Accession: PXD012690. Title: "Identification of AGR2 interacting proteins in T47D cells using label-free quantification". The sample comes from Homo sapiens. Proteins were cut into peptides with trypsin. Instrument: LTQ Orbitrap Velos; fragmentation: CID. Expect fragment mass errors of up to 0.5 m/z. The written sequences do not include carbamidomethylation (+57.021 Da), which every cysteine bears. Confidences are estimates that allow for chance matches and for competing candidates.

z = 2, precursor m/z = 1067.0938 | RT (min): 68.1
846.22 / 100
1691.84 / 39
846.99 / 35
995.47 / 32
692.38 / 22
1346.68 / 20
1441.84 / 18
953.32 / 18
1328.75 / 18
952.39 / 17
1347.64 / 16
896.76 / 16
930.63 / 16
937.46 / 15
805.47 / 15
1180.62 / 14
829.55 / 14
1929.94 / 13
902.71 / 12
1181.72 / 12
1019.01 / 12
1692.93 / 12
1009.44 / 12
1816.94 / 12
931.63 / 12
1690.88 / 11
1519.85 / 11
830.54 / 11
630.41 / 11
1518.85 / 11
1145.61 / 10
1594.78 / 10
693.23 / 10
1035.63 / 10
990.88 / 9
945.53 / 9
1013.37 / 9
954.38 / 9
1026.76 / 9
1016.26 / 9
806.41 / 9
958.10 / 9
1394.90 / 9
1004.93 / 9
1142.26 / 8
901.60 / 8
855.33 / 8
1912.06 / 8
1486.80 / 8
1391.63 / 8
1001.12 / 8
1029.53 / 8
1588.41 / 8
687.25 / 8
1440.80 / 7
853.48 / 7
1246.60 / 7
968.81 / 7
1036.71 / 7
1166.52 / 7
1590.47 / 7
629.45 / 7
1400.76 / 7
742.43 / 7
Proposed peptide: SVEN[Deamidated]LATATTTLTSLAQLLGK
ID confidence: speculative
Other candidates: SVENLATATTTLTSLAQLLGK selected as M+1, speculative
Precursor neutral mass: 2132.173 Da
Interpreted peaks (top candidate): y6 at 629.45, y7 at 742.43, y8 at 829.55, y9 at 930.63, y9 isotope at 931.63, y13-H2O at 1328.75, y13 at 1346.68, y13 isotope at 1347.64, b14 at 1391.63, y14-NH3 at 1400.76, b15-H2O at 1486.80, y15 at 1518.85, y15 isotope at 1519.85, b18 at 1816.94, b19-H2O at 1912.06, b19 at 1929.94